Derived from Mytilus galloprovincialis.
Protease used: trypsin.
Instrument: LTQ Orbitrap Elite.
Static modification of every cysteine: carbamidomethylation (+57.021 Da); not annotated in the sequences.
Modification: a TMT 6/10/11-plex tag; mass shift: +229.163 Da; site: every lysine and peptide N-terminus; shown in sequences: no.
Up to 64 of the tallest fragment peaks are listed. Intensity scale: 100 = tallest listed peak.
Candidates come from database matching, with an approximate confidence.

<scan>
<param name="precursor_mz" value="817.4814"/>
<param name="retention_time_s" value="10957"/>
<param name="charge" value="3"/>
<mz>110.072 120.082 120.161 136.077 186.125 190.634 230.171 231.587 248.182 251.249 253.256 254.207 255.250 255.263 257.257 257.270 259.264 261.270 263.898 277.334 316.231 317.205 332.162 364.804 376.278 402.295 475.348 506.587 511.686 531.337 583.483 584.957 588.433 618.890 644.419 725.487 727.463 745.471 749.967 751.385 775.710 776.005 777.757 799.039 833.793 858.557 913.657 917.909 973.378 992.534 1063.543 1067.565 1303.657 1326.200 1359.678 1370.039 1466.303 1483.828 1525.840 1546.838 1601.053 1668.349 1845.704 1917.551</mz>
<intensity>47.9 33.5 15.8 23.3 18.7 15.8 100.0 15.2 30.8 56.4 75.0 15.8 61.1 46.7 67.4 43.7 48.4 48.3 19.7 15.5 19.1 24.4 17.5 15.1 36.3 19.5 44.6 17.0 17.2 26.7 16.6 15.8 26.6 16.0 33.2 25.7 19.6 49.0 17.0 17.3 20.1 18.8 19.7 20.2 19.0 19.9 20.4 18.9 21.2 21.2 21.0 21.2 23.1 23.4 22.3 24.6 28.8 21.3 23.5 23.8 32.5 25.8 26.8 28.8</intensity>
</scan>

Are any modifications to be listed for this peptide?
No.

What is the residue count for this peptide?
17 residues long.

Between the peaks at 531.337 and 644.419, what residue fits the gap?
Delta = 113.082; match: leucine or isoleucine (L/I) (residue mass 113.084).

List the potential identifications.
SITITLMPSFLYEHIVK (secure)

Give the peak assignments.
110.072  immonium H
120.082  immonium F
136.077  immonium Y
230.171  cleaved tag
317.205  b1
332.162  int PSF
376.278  y1
402.295  a2
475.348  y2
531.337  b3
588.433  y3
644.419  b4
725.487  y4
727.463  b5-18
745.471  b5
858.557  b6